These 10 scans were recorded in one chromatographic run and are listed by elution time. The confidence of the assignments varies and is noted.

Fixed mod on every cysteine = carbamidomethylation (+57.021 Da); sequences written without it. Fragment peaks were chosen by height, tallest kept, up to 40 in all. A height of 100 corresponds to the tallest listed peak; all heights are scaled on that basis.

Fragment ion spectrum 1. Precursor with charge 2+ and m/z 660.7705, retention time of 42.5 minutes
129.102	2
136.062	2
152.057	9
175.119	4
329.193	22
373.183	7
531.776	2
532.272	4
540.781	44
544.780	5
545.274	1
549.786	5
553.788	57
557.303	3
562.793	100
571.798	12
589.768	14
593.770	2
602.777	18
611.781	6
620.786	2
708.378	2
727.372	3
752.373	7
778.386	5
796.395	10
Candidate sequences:
1) RTDALTS(ph)S(ph)PGR, weak
2) RTDALT(ph)SS(ph)PGR, very weak
These differ only in where the modification sits.
Fragment ions, assuming the first:
129.102	2	?
136.062	2	?
152.057	9	?
175.119	4	y1
329.193	22	y3
373.183	7	b3
531.776	2	?
532.272	4	?
540.781	44	?
544.780	5	?
545.274	1	?
549.786	5	?
553.788	57	?
557.303	3	b5
562.793	100	?
571.798	12	?
589.768	14	?
593.770	2	?
602.777	18	?
611.781	6	precursor-H3PO4^2
620.786	2	?
708.378	2	?
727.372	3	b7-H3PO4
752.373	7	?
778.386	5	?
796.395	10	?

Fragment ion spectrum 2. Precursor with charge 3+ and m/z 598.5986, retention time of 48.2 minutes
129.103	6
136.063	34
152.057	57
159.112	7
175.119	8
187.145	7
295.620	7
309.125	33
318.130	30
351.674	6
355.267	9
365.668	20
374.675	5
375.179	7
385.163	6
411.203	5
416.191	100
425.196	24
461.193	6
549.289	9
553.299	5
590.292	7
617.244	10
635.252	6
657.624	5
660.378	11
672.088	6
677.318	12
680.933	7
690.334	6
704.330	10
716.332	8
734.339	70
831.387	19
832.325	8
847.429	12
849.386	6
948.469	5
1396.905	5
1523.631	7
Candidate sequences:
1) HADHSSLTLGSGS(ph)STTR, very weak
2) HADHSSLTLGSGSS(ph)TTR, very weak
3) HADHSSLTLGSGSST(ph)TR, very weak
4) HADHSSLTLGSGSSTT(ph)R, very weak
These differ only in where the modification sits.
Fragment ions, assuming the first:
129.103	6	?
136.063	34	?
152.057	57	?
159.112	7	?
175.119	8	y1
187.145	7	?
295.620	7	?
309.125	33	b6-H2O^2
318.130	30	b6^2
351.674	6	?
355.267	9	?
365.668	20	b7-H2O^2
374.675	5	b7^2
375.179	7	?
385.163	6	?
411.203	5	?
416.191	100	b8-H2O^2
425.196	24	b8^2
461.193	6	b4
549.289	9	?
553.299	5	?
590.292	7	y6-H3PO4
617.244	10	b6-H2O
635.252	6	b6
657.624	5	?
660.378	11	?
672.088	6	?
677.318	12	y7-H3PO4
680.933	7	?
690.334	6	?
704.330	10	?
716.332	8	?
734.339	70	y8-H3PO4
831.387	19	b8-H2O
832.325	8	y8
847.429	12	y9-H3PO4
849.386	6	b8
948.469	5	y10-H3PO4
1396.905	5	?
1523.631	7	?

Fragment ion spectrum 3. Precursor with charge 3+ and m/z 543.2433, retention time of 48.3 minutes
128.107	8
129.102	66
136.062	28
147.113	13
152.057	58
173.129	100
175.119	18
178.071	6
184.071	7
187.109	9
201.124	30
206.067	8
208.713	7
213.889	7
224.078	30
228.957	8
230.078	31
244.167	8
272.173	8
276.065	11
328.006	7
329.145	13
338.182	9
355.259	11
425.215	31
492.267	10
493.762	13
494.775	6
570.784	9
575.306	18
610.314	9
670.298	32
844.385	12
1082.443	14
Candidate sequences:
1) TVNDVNSNNNMSYR, strong
Monoisotopic mass: 1626.7056 Da; Precursor mass error: +1.5 ppm; Explained intensity: 40%
Fragment ions:
128.107	8	?
129.102	66	?
136.062	28	?
147.113	13	?
152.057	58	?
173.129	100	a2
175.119	18	y1
178.071	6	?
184.071	7	?
187.109	9	?
201.124	30	b2
206.067	8	?
208.713	7	?
213.889	7	?
224.078	30	?
228.957	8	?
230.078	31	?
244.167	8	?
272.173	8	?
276.065	11	?
328.006	7	?
329.145	13	internal VND
338.182	9	y2
355.259	11	?
425.215	31	y3
492.267	10	?
493.762	13	?
494.775	6	?
570.784	9	?
575.306	18	?
610.314	9	?
670.298	32	y5
844.385	12	b8
1082.443	14	y9-NH3

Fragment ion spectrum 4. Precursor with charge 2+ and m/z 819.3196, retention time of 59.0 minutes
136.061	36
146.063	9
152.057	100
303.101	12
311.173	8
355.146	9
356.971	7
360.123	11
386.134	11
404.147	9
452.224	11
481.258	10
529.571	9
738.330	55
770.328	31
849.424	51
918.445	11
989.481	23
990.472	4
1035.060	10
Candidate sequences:
1) (ac)-METM(ox)AS(ph)PGKDNYR, very strong
Monoisotopic mass: 1636.6263 Da; Precursor mass error: -1.0 ppm; Explained intensity: 39%
Fragment ions:
136.061	36	?
146.063	9	a1
152.057	100	?
303.101	12	b2
311.173	8	?
355.146	9	?
356.971	7	?
360.123	11	?
386.134	11	b3-H2O
404.147	9	b3
452.224	11	y3
481.258	10	?
529.571	9	?
738.330	55	?
770.328	31	precursor-H3PO4^2
849.424	51	y7
918.445	11	y8-H3PO4
989.481	23	y9-H3PO4
990.472	4	?
1035.060	10	?

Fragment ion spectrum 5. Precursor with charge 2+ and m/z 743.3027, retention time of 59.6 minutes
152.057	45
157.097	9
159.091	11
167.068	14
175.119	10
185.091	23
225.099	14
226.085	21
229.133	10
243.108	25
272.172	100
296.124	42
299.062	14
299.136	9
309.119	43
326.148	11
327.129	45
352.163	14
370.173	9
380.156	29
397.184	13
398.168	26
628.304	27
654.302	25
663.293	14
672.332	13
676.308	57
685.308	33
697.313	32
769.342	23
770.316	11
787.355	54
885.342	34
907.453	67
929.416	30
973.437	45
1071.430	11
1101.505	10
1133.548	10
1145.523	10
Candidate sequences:
1) QNTAWDTETS(ph)PR, strong
2) QNTAWDTET(ph)SPR, very weak
3) QNTAWDT(ph)ETSPR, very weak
These differ only in where the modification sits.
Monoisotopic mass: 1484.5933 Da; Precursor mass error: -1.7 ppm; Explained intensity: 44%
Fragment ions, assuming the first:
152.057	45	?
157.097	9	?
159.091	11	W immonium
167.068	14	?
175.119	10	y1
185.091	23	?
225.099	14	b2-H2O
226.085	21	b2-NH3
229.133	10	?
243.108	25	b2
272.172	100	y2
296.124	42	?
299.062	14	?
299.136	9	?
309.119	43	?
326.148	11	b3-H2O
327.129	45	b3-NH3
352.163	14	?
370.173	9	?
380.156	29	?
397.184	13	b4-H2O
398.168	26	b4-NH3
628.304	27	?
654.302	25	?
663.293	14	?
672.332	13	y6-H3PO4
676.308	57	?
685.308	33	?
697.313	32	?
769.342	23	?
770.316	11	y6
787.355	54	y7-H3PO4
885.342	34	y7
907.453	67	?
929.416	30	?
973.437	45	y8-H3PO4
1071.430	11	y8
1101.505	10	?
1133.548	10	?
1145.523	10	y10-H3PO4

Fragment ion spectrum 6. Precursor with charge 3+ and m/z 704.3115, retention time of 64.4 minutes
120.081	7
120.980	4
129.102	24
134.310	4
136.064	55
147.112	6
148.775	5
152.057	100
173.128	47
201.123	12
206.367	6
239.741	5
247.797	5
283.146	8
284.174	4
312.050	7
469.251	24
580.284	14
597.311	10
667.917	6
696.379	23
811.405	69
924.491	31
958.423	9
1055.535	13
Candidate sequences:
1) SLS(ph)QGSTNSNMLDVQGGAHK, very weak
2) SLSQGS(ph)TNSNMLDVQGGAHK, very weak
3) SLSQGSTNS(ph)NMLDVQGGAHK, very weak
4) SLSQGST(ph)NSNMLDVQGGAHK, very weak
These differ only in where the modification sits.
Fragment ions, assuming the first:
120.081	7	?
120.980	4	?
129.102	24	y1-H2O
134.310	4	?
136.064	55	?
147.112	6	y1
148.775	5	?
152.057	100	?
173.128	47	a2
201.123	12	b2
206.367	6	?
239.741	5	?
247.797	5	?
283.146	8	?
284.174	4	y2
312.050	7	?
469.251	24	y5
580.284	14	y6-NH3
597.311	10	y6
667.917	6	?
696.379	23	y7
811.405	69	y8
924.491	31	y9
958.423	9	b10-H3PO4
1055.535	13	y10

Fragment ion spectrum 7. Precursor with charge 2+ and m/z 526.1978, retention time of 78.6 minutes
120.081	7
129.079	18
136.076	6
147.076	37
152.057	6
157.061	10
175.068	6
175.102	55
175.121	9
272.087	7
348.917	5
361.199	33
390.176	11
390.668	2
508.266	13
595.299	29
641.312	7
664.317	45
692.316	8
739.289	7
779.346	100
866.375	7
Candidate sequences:
1) SSDS(ph)SFWR, very strong
Monoisotopic mass: 1050.3808 Da; Precursor mass error: +0.2 ppm; Explained intensity: 72%
Fragment ions:
120.081	7	F immonium
129.079	18	?
136.076	6	?
147.076	37	a2
152.057	6	?
157.061	10	b2-H2O
175.068	6	?
175.102	55	?
175.121	9	y1
272.087	7	b3-H2O
348.917	5	?
361.199	33	y2
390.176	11	y6-H3PO4^2
390.668	2	?
508.266	13	y3
595.299	29	y4
641.312	7	?
664.317	45	y5-H3PO4
692.316	8	?
739.289	7	?
779.346	100	y6-H3PO4
866.375	7	y7-H3PO4

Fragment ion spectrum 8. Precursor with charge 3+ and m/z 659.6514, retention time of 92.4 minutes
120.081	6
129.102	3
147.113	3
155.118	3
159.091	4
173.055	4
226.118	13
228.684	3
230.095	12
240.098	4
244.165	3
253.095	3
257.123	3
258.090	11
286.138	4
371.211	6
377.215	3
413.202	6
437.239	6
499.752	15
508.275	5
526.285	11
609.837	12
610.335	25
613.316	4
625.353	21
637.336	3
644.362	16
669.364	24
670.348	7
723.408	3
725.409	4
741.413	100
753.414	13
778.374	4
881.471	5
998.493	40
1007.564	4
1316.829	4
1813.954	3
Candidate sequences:
1) S(ph)LTELVQQPCPPIEASK, moderate
2) SLT(ph)ELVQQPCPPIEASK, very weak
These differ only in where the modification sits.
Fragment ions, assuming the first:
120.081	6	?
129.102	3	y1-H2O
147.113	3	y1
155.118	3	?
159.091	4	?
173.055	4	?
226.118	13	internal QP
228.684	3	?
230.095	12	internal PC-CO
240.098	4	?
244.165	3	?
253.095	3	a2
257.123	3	internal QQ
258.090	11	internal PC
286.138	4	?
371.211	6	y7^2
377.215	3	?
413.202	6	b4-H3PO4
437.239	6	internal PPIE
499.752	15	y9^2
508.275	5	internal PPIEA
526.285	11	b5-H3PO4
609.837	12	?
610.335	25	?
613.316	4	?
625.353	21	b6-H3PO4
637.336	3	?
644.362	16	y6
669.364	24	?
670.348	7	?
723.408	3	y7-H2O
725.409	4	?
741.413	100	y7
753.414	13	b7-H3PO4
778.374	4	?
881.471	5	b8-H3PO4
998.493	40	y9
1007.564	4	?
1316.829	4	?
1813.954	3	?

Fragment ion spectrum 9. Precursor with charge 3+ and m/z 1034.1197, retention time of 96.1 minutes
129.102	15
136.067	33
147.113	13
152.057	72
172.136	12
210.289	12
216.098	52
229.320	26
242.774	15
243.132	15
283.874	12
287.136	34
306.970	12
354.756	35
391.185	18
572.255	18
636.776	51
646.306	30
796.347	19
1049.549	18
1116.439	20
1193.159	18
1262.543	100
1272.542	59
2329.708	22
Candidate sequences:
1) SQALGNQNSENEILLEGDDDTLSS(ph)VDEK, strong
Monoisotopic mass: 3099.3405 Da; Precursor mass error: -1.0 ppm; Explained intensity: 48%
Fragment ions:
129.102	15	y1-H2O
136.067	33	?
147.113	13	y1
152.057	72	?
172.136	12	?
210.289	12	?
216.098	52	b2
229.320	26	?
242.774	15	?
243.132	15	internal EI
283.874	12	?
287.136	34	b3
306.970	12	?
354.756	35	?
391.185	18	y3
572.255	18	?
636.776	51	?
646.306	30	y6-H3PO4
796.347	19	b8-NH3
1049.549	18	?
1116.439	20	?
1193.159	18	?
1262.543	100	y12-H3PO4
1272.542	59	b12
2329.708	22	?

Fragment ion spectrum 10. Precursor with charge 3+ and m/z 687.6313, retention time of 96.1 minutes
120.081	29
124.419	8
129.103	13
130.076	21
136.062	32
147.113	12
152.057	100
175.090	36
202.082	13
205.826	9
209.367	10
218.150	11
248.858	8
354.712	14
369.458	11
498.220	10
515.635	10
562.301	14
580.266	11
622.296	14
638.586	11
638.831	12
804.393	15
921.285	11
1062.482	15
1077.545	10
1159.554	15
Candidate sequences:
1) MAS(ph)NIFGTPEENQASWAK, weak
2) MASNIFGT(ph)PEENQASWAK, very weak
These differ only in where the modification sits.
Fragment ions, assuming the first:
120.081	29	F immonium
124.419	8	?
129.103	13	y1-H2O
130.076	21	?
136.062	32	?
147.113	12	y1
152.057	100	?
175.090	36	a2
202.082	13	?
205.826	9	?
209.367	10	?
218.150	11	y2
248.858	8	?
354.712	14	?
369.458	11	?
498.220	10	?
515.635	10	?
562.301	14	y5
580.266	11	y10^2
622.296	14	?
638.586	11	?
638.831	12	?
804.393	15	y7
921.285	11	?
1062.482	15	y9
1077.545	10	?
1159.554	15	y10

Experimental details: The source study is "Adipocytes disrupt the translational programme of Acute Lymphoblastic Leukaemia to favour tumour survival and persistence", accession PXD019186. Sample species: Homo sapiens. The sample: strain: Nalm-6; material: leukaemia cells isolated from co-culture; health: acute lymphoblastic leukaemia; medium: RPMI 1640 with 10% FBS; extract: phosphopeptides (TiO2 enrichment). The peptides result from digestion with trypsin. The instrument was Q Exactive.